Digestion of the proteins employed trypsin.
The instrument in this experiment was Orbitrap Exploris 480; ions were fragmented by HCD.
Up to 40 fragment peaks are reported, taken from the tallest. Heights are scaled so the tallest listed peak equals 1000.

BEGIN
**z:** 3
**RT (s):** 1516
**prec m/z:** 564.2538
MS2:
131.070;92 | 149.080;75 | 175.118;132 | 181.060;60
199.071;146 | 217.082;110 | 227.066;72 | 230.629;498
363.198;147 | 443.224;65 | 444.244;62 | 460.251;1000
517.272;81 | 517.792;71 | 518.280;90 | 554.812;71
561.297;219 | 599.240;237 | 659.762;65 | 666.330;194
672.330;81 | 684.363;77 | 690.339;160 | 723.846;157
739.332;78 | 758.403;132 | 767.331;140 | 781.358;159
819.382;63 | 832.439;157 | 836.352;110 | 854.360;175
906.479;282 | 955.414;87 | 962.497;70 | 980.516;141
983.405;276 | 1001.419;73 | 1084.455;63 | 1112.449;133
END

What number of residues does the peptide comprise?
The peptide has 15 residues.

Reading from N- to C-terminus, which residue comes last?
Arginine, i.e. R.

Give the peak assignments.
175.118 [y1 +R], 363.198 [y3 +ST], 460.251 [y4 +P], 230.629 [y4^2+], 561.297 [y5 +T], 690.339 [y6 +E], 819.382 [y7 +E], 666.330 [y12^2+], 723.846 [y13^2+ +D], 781.358 [y14^2+ +D], 1001.419 [b9], 443.224 [y4-NH3], 672.330 [y6-H2O], 227.066 [b2-H2O], 599.240 [b5-H2O], 767.331 [b7-H2O], 854.360 [b8-H2O], 983.405 [b9-H2O], 1112.449 [b10-H2O], 217.082 [a2]

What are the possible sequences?
EDDTRPASEETPSTR
Match confidence: 99%